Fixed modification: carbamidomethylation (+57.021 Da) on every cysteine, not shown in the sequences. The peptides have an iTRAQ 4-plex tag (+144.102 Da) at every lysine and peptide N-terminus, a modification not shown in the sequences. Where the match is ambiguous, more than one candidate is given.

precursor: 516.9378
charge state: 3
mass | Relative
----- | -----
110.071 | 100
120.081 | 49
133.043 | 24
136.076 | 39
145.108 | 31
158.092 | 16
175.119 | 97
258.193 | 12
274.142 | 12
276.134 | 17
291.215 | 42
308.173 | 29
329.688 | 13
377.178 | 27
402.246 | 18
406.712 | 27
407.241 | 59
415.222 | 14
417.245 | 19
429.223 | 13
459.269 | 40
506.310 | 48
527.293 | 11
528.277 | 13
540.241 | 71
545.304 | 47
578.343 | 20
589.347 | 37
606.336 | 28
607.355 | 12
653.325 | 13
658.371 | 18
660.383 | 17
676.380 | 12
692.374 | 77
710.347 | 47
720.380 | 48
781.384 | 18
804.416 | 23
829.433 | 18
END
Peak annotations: imm H (110.071) | imm F (120.081) | whole tag (145.108) | y(1)-17 (158.092) | y(1) (175.119) | b(1) (258.193) | int(FQ) (276.134) | y(6)^2+ (415.222) | y(3) (417.245) | b(6)^2+ (429.223) | b(3) (459.269) | y(4)-18 (527.293) | y(4)-17 (528.277) | y(4) (545.304) | a(4) (578.343) | b(4) (606.336) | y(5) (692.374) | b(5) (720.380) | y(6) (829.433)
Top candidate: ISNFNHFQIER
Certainty: 0.99
Molecular formula: C67[13C]3H105N20[15N]O19
Calculated monoisotopic mass: 1547.7967 Da
Cleavage: one end was not made by the enzyme
Order not shown by the fragments: S2-N3, I9-E10

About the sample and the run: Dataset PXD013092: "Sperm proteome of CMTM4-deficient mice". Sampled organism(s): Mus musculus. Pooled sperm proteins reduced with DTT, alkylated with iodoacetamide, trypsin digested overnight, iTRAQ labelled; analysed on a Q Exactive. The sample: material: sperm; itraq mix: Cmtm4 knockout and wild type. Cleavage enzyme: trypsin. Recorded on Q Exactive.